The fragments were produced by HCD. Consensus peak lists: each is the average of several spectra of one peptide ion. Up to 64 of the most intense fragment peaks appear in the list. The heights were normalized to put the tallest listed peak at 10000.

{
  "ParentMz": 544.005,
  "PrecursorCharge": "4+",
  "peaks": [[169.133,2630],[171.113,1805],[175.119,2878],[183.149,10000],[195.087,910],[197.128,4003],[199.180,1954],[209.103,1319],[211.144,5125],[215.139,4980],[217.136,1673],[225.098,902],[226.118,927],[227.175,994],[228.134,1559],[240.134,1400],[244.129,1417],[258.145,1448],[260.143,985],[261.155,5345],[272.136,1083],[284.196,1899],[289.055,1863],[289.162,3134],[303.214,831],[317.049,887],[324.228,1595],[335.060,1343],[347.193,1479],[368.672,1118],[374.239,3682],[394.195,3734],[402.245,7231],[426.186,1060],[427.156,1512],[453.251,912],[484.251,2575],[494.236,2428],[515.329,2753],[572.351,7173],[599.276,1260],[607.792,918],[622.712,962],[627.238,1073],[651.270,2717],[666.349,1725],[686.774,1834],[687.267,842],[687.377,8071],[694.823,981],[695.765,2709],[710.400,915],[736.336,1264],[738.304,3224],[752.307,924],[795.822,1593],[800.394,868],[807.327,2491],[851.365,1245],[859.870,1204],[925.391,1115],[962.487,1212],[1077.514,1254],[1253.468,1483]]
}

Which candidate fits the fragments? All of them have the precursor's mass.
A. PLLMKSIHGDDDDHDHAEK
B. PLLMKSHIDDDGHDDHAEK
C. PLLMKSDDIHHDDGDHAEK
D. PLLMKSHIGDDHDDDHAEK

Answer: A (PLLMKSIHGDDDDHDHAEK). Looking at matched b and y ions, we get 16 for A, 13 for B, 9 for C and 11 for D.

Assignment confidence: 0.99
Peak labels:
183.15: a2
211.14: b2
258.15: y2-H2O
324.23: b3
347.19: y3
368.67: y6++
426.19: y7++
484.25: y4
599.28: y5
627.24: y11++
695.77: y12++
736.34: y6
752.31: y13++
795.82: y14++
851.37: y7
859.87: y15++
925.39: y16++
1253.47: y11